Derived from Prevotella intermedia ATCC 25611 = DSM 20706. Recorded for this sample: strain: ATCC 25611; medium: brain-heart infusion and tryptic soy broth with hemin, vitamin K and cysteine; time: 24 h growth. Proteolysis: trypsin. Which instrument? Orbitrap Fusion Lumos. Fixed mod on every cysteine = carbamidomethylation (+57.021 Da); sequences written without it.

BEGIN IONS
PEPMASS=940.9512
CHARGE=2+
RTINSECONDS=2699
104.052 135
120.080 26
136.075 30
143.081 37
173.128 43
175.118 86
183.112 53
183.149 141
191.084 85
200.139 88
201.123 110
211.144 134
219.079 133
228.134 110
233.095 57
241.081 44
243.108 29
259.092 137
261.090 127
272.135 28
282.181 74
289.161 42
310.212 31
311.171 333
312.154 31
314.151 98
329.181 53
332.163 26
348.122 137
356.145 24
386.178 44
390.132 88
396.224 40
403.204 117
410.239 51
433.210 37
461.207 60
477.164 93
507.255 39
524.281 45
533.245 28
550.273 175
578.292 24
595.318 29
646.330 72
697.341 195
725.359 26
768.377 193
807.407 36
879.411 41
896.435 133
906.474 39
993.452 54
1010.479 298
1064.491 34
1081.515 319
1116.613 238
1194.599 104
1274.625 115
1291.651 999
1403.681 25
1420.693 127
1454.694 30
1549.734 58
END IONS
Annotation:
1291.651 → y11
1081.515 → y9
1010.479 → y8
697.341 → y5
768.377 → y6
550.273 → y4
183.149 → int PL-CO
348.122 → int SME
259.092 → int EE
104.052 → Imm-M
211.144 → int PL
896.435 → y7
219.079 → int SM
1420.693 → y12
261.090 → int ME
403.204 → y3
1274.625 → y11-NH3
201.123 → b2
1194.599 → y10
314.151 → b3-H2O
477.164 → int SMEE
390.132 → int MEE
175.118 → y1
191.084 → int SM-CO
282.181 → int PLA
646.330 → y11++
461.207 → b4
1549.734 → y13
233.095 → int ME-CO
993.452 → y8-NH3
183.112 → b2-H2O
524.281 → int PLANQ
241.081 → int EE-H2O
386.178 → y3-NH3
173.128 → a2
289.161 → y2
879.411 → y7-NH3
396.224 → int PLAN
433.210 → a4
1064.491 → y9-NH3
595.318 → int PLANQA
243.108 → int NQ
533.245 → y4-NH3
272.135 → y2-NH3
332.163 → b3
120.080 → Imm-F
356.145 → int EEP
Hits:
- ISMEEPLANQAFFNNR | 99%
Modified residues: none | Calculated mass: 1879.8887 Da | Precursor error: -0.4 ppm | Matched intensity: 81% | Backbone bonds with an ion: 14 of 15 | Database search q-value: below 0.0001